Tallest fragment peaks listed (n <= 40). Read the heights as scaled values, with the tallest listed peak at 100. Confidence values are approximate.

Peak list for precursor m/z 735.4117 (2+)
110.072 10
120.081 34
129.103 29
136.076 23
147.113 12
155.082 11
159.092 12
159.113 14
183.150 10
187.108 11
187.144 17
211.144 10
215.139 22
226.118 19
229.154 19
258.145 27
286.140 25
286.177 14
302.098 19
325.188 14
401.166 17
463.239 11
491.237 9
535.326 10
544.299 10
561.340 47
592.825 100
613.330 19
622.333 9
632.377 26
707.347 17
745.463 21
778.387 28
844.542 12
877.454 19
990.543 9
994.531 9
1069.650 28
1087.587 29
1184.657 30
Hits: {"TLAPPLVAGFGEAAR": "near certain, 99%"}
Calculated monoisotopic mass: 1468.8038 Da; Intensity explained: 43%; From protein: Cysteine desulfurase, mitochondrial (NFS1, P25374); Protein positions: 336-350; Specificity: one end was not made by the enzyme; Residues whose order the peaks leave open: T1-L2, G9-R15
Fragment ions:
imm. F: 120.081
internal PL-CO: 183.150
a2: 187.144
internal PL: 211.144
b2: 215.139
b3: 286.177
internal PPLVAG: 535.326
y11++: 544.299
y12++: 592.825
y7: 707.347
b8-H2O: 745.463
y8: 778.387
y9: 877.454
y10: 990.543
y11: 1087.587

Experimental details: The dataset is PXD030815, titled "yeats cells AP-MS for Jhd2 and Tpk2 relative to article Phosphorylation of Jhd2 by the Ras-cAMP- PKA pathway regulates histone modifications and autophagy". Sampled organism(s): Saccharomyces cerevisiae. Digestion of the proteins employed trypsin. Fragmentation by HCD; spectra measured on Q Exactive HF.